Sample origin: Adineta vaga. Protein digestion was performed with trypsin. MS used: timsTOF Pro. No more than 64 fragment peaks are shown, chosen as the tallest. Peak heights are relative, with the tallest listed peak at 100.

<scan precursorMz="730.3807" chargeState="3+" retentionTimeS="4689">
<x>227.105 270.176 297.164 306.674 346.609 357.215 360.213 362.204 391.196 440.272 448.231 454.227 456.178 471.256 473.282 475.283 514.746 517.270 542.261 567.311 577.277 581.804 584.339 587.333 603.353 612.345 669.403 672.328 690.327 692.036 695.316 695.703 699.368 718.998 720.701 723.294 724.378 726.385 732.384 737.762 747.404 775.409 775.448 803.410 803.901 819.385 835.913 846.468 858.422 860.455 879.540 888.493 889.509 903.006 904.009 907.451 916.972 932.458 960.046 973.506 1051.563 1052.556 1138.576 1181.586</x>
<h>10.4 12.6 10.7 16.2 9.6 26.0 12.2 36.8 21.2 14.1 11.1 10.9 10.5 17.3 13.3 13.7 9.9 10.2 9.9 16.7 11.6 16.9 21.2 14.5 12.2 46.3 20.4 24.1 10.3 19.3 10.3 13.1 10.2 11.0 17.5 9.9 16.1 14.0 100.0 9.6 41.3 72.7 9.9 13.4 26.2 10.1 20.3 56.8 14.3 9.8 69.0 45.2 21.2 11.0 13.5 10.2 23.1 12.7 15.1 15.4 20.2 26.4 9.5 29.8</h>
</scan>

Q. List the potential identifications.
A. DKLNLYVYEYLYHIGASK
Estimated probability: 99%
Runners-up: none in contention

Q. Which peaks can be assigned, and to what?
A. 227.105 -> b2-NH3; 306.674 -> y6++; 357.215 -> b3; 362.204 -> y4; 391.196 -> int NLY; 454.227 -> b4-NH3; 456.178 -> int YEY; 471.256 -> b4; 475.283 -> y5; 517.270 -> y9-H2O++; 567.311 -> b5-NH3; 577.277 -> int YLYH; 581.804 -> y10-H2O++; 584.339 -> b5; 612.345 -> y6; 672.328 -> y11++; 692.036 -> y17+++; 724.378 -> prec-H2O+++; 747.404 -> b6; 775.409 -> y7; 803.410 -> y13++; 846.468 -> b7; 888.493 -> y8; 916.972 -> y15++; 973.506 -> y16++; 1051.563 -> y9; 1138.576 -> b9